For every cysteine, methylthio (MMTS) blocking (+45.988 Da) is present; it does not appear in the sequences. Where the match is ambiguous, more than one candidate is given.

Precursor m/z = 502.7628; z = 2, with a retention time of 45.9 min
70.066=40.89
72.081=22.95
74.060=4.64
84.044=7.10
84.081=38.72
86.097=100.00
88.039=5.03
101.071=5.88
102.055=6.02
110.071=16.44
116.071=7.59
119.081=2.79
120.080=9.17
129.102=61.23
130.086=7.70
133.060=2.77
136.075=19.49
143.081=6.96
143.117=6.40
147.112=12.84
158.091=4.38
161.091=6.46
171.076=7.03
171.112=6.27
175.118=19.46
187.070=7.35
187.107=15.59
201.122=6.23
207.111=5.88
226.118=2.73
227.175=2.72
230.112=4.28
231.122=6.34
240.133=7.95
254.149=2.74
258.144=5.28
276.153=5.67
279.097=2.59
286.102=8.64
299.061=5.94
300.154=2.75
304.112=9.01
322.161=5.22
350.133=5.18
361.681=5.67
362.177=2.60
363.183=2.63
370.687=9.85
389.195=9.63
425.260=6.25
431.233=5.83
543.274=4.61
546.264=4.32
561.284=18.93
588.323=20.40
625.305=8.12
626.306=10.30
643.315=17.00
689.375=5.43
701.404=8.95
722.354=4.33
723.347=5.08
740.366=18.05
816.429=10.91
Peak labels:
- 175.118: y(1)
- 425.260: y(3)
- 588.323: y(4)
- 701.404: y(5)
- 816.429: y(6)
- 304.112: b(3)
- 158.091: y(1)-NH3
- 171.076: b(2)-H2O
- 286.102: b(3)-H2O
- 161.091: a(2)
- 74.060: imm. T
- 86.097: imm. L/I
- 88.039: imm. D
- 110.071: imm. H
- 136.075: imm. Y
First choice: STDIYIHR
ID confidence: 0.99
Alternative assignments: nothing close
PTMs: none; Molecular formula: C44H69N13O14; Calculated mass: 1003.5087 Da; Explained intensity: 34%; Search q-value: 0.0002; Order taken from the database: S1-T2, I6-H7

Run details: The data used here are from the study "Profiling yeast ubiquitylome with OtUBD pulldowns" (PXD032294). Derived from Saccharomyces cerevisiae. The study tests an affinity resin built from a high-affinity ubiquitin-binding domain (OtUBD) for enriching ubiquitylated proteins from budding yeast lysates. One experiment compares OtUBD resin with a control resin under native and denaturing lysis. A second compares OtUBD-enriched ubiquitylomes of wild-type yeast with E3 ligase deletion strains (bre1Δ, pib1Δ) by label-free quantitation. The sample: material: whole cell lysate, affinity pulldown eluate; medium: YPD; time: mid-exponential phase. Proteins were subjected to digestion with trypsin. The mass spectrometer was Q Exactive.